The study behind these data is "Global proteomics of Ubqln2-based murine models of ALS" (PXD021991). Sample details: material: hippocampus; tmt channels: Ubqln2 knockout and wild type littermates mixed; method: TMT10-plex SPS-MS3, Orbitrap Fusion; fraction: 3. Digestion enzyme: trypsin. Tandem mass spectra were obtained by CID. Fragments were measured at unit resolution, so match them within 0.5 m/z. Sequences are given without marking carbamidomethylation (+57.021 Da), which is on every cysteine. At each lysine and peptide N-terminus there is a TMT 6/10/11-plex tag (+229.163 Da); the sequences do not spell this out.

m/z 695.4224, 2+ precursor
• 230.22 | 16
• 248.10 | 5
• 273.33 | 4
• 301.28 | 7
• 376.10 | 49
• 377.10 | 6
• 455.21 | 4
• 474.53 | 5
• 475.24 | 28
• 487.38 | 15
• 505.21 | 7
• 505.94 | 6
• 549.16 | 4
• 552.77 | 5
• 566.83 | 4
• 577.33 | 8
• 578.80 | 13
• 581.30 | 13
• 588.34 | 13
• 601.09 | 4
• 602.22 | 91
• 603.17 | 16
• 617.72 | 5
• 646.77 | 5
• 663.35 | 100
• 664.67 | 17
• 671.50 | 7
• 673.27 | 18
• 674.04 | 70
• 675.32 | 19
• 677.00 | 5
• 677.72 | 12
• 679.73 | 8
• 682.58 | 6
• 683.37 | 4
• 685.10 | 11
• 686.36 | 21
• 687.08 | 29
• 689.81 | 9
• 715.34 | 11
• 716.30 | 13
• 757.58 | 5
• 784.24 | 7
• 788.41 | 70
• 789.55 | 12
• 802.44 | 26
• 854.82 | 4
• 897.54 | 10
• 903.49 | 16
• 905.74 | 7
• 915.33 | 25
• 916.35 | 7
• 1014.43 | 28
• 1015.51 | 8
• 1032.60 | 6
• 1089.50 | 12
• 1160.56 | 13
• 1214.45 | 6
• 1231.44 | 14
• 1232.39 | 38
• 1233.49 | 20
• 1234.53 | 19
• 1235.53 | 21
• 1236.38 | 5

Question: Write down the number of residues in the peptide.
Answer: 9 residues.

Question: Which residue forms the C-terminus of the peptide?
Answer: That is lysine (K).

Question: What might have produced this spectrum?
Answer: AGEDLSIVK, secure

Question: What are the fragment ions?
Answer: 602.22 b4, 788.41 y5, 376.10 y1, 1014.43 b8, 475.24 y2, 802.44 b6, 915.33 b7, 686.36 parent-18^2, 675.32 y4, 603.17 b4+i, 903.49 y6, 588.34 y3, 1089.50 y8, 789.55 y5+i, 715.34 b5, 784.24 b6-18, 916.35 b7+i, 1032.60 y7, 377.10 y1+i

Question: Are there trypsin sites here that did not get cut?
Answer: It has none.

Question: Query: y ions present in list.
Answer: y1, y2, y3, y4, y5, y6, y7 and y8.

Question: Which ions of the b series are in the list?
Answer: b4, b5, b6, b7 and b8.

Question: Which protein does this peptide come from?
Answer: Zinc finger ZZ-type and EF-hand domain-containing protein 1 (Zzef1, Q5SSH7, Mus musculus), residues 2017 to 2025.